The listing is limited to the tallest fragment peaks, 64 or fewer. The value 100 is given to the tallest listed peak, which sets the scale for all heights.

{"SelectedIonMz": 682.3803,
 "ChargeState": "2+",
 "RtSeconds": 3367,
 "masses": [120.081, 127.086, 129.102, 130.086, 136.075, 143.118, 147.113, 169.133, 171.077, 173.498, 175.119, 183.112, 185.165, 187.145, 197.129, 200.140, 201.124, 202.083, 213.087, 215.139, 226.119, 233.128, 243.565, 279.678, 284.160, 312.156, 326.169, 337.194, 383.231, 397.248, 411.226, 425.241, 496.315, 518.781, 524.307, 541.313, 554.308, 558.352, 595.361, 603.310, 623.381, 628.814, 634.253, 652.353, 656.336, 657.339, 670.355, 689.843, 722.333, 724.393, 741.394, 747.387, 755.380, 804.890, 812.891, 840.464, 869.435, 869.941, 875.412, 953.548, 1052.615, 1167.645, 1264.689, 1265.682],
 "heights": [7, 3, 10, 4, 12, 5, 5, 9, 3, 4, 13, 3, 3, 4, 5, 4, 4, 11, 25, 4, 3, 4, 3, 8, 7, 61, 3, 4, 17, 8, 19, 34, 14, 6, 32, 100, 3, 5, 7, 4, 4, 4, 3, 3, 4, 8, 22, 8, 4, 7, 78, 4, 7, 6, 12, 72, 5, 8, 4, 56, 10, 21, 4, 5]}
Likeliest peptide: VPDVLVAEPPTAR
Conf.: 0.99
Alternative assignments: none
Monoisotopic mass: 1362.7507 Da
Precursor mass error: -3.4 ppm
Share of listed intensity explained: 73%
Cleavages seen: 9 of 12
Order taken from the database: P9-A12
Labelled peaks:
ion	m/z
a2	169.133
y1	175.119
b2	197.129
internal PD	213.087
a3	284.160
b3	312.156
a4	383.231
b4	411.226
internal PDVL	425.241
a5	496.315
b5	524.307
y5	541.313
b6	623.381
y6-H2O	652.353
y6	670.355
y7	741.394
y8	840.464
y9	953.548
y10	1052.615
y11	1167.645
y12	1264.689
y12 13C	1265.682

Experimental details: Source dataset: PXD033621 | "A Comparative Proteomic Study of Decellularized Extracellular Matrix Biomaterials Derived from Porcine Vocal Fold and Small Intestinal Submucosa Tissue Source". The material is from Sus scrofa. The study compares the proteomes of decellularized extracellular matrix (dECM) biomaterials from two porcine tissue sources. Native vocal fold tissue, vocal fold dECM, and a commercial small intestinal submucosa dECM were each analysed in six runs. Experimental condition: material: vocal fold; treatment: decellularized. The digestion used trypsin. The measurements were made on Orbitrap Fusion.